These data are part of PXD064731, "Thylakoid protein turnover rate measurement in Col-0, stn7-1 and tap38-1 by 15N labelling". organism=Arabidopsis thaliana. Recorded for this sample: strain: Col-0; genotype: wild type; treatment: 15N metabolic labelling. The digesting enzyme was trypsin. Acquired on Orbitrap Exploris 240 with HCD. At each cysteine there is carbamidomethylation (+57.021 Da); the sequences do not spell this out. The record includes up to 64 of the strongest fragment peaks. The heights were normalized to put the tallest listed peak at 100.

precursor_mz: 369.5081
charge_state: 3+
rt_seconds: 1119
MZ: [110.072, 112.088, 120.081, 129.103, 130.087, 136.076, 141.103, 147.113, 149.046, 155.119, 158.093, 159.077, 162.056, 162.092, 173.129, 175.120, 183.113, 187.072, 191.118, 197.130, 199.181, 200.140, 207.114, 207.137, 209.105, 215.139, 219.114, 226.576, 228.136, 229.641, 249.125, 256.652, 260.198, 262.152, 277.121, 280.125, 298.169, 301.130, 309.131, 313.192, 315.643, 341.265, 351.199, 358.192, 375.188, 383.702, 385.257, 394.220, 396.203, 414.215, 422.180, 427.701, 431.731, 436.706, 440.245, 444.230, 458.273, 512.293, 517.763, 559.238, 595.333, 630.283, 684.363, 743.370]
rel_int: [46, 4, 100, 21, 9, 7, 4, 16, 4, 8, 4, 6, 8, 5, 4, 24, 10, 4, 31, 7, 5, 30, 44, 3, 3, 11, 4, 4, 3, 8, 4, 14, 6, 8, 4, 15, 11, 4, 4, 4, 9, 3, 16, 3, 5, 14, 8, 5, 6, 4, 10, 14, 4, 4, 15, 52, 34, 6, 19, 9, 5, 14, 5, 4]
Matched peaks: y1 +R 175.120, y2 +S 262.152, y3 +C 422.180, y4 +H 559.238, y4++ 280.125, y5 +A 630.283, y5++ 315.643, y6 +L 743.370, y7++ +E 436.706, y1-NH3 158.093, y7-H2O++ 427.701, a2 207.114, imm. H 110.072, imm. R-NH3 112.088, imm. F 120.081
Rank 1: SFELAHCSR - near certain, 99%
Modifications: only the fixed ones; Molecular formula: C46H71N15O15S; Precursor mass error: +4.5 ppm; Matched intensity: 40%; Cleavages seen: 7 of 8; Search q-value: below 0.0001; Neutral mass: 1105.502 Da; Order not fixed by the main ion series: S1-F2